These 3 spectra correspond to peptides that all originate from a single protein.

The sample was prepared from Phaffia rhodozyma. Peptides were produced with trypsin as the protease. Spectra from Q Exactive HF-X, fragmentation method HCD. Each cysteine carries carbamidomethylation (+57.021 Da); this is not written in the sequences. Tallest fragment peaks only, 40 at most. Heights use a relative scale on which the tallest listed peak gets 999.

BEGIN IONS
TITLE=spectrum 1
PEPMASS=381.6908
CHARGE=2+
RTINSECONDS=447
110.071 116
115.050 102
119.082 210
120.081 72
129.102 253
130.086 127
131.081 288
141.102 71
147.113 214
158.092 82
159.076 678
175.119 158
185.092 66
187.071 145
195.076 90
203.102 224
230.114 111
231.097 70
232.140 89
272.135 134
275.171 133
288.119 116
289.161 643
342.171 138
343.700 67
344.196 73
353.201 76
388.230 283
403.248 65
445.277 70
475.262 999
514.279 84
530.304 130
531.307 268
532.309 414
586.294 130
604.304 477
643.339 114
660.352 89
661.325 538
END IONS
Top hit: TGESVGGR (confidence 0.99)
Assigned peaks:
internal GG: 115.050
a2: 131.081
y1-NH3: 158.092
b2: 159.076
y1: 175.119
internal GE: 187.071
y2: 232.140
y3-NH3: 272.135
b3: 288.119
y3: 289.161
y4: 388.230
y5: 475.262
y6-H2O: 586.294
y6: 604.304
y7: 661.325

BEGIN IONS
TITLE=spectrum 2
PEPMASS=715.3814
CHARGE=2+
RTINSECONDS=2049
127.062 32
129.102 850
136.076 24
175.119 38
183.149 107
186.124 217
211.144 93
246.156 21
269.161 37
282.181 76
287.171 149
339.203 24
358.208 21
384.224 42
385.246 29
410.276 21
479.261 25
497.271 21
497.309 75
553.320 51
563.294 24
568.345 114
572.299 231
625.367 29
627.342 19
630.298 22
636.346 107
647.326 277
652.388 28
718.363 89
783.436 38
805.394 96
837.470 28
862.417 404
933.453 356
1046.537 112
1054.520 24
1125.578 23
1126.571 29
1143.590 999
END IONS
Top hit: TGKPLAGSAPGGFGGR (confidence 0.99)
Assigned peaks:
y1: 175.119
internal PL-CO: 183.149
internal GK: 186.124
internal PL: 211.144
b3-H2O: 269.161
internal PLA: 282.181
b3: 287.171
internal PLAG: 339.203
b4: 384.224
internal KPLA: 410.276
internal PLAGSA: 497.271
b5: 497.309
y13-H2O^2: 563.294
b6: 568.345
y13^2: 572.299
b7: 625.367
y14-H2O^2: 627.342
y7-NH3: 630.298
y14^2: 636.346
y7: 647.326
y8: 718.363
b9: 783.436
y9: 805.394
y10: 862.417
y11: 933.453
y12: 1046.537
y13-H2O: 1125.578
y13-NH3: 1126.571
y13: 1143.590

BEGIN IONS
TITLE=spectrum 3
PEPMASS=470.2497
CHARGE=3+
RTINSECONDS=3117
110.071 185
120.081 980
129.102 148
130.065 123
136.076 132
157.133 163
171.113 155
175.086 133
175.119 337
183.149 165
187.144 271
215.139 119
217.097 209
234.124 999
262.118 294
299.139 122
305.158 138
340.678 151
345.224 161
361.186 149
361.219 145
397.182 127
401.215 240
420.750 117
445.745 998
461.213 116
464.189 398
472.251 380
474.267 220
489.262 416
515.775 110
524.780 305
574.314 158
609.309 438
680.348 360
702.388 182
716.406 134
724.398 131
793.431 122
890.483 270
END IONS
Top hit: NFVASPLAHAPER (confidence 0.99)
Assigned peaks:
immonium H: 110.071
immonium F: 120.081
internal VA: 171.113
y1: 175.119
a2: 234.124
b2: 262.118
y5^2: 305.158
y6^2: 340.678
b3: 361.186
y3: 401.215
y8^2: 445.745
y4: 472.251
y9^2: 489.262
y10-H2O^2: 515.775
y10^2: 524.780
y11^2: 574.314
y5: 609.309
y6: 680.348
y7: 793.431
y8: 890.483

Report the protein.
FOG: RRM domain (A0A0F7STR0).

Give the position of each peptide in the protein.
TGESVGGR (141-148), TGKPLAGSAPGGFGGR (249-264), NFVASPLAHAPER (293-305).

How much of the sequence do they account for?
The coverage comes to 37 of 494 residues, or 7%.